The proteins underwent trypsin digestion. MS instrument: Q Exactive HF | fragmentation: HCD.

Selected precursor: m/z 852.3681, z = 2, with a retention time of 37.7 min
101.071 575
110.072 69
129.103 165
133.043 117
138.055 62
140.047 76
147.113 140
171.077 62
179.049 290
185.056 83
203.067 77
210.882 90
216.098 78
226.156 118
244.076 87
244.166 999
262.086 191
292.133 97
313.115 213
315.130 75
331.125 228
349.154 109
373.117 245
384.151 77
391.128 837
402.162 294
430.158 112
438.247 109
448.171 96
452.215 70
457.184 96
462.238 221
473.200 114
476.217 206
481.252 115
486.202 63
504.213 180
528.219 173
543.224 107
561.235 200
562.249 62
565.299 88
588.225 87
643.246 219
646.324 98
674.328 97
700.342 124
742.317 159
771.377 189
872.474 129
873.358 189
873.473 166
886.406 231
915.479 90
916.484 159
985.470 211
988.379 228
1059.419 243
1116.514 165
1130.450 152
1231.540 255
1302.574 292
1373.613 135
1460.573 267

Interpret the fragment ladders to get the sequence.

The precursor at m/z 852.3681, charge 2+, has a neutral mass of 1702.722 Da.

y-ion series, C-terminus onward, starting at 19.018 (water plus a proton):
y1 147.113: +128.095 = K
y2 244.166: +97.053 = P
y 700.342: +456.176 = residues left unassigned
y 771.377: +71.035 = A
y 886.406: +115.029 = D
y 985.470: +99.064 = V
y 1116.514: +131.044 = M
y 1231.540: +115.026 = D
y 1302.574: +71.034 = A
y 1373.613: +71.039 = A
From the last y ion to the intact peptide (MH+): 330.12 = residues left unassigned

We read the b series from the N-terminus, starting from a proton (1.007):
b2 203.067: +202.060 = a gap consistent with A + M, or D + S
b3 331.125: +128.058 = Q
b4 402.162: +71.037 = A
b5 473.200: +71.038 = A
b6 588.225: +115.025 = D
b 1460.573: +872.348 = residues left unassigned
From: last b ion; to: whole peptide (MH+ - H2O); difference: 225.15 = a gap consistent with K + P

Together the steps give <202.060>QAADMVDA<456.176>PK, with each open stretch written as its mass.

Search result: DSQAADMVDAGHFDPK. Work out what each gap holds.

202.060: DS, 202.059 by calculation
456.176: GHFD, 456.176 by calculation
The whole peptide comes to 1702.726 Da, against 1702.722 measured.

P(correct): 99%
Explained peaks: 147.113 -> y1+ | 244.166 -> y2+ | 700.342 -> y6+ | 771.377 -> y7+ | 886.406 -> y8+ | 985.470 -> y9+ | 1116.514 -> y10+ | 1231.540 -> y11+ | 1302.574 -> y12+ | 1373.613 -> y13+ | 203.067 -> b2+ | 331.125 -> b3+ | 402.162 -> b4+ | 473.200 -> b5+ | 588.225 -> b6+ | 1460.573 -> b14+ | 129.103 -> y1-H2O+ | 226.156 -> y2-H2O+ | 185.056 -> b2-H2O+ | 313.115 -> b3-H2O+ | 384.151 -> b4-H2O+ | 457.184 -> internal GHFD | 101.071 -> Imm-Q | 110.072 -> Imm-H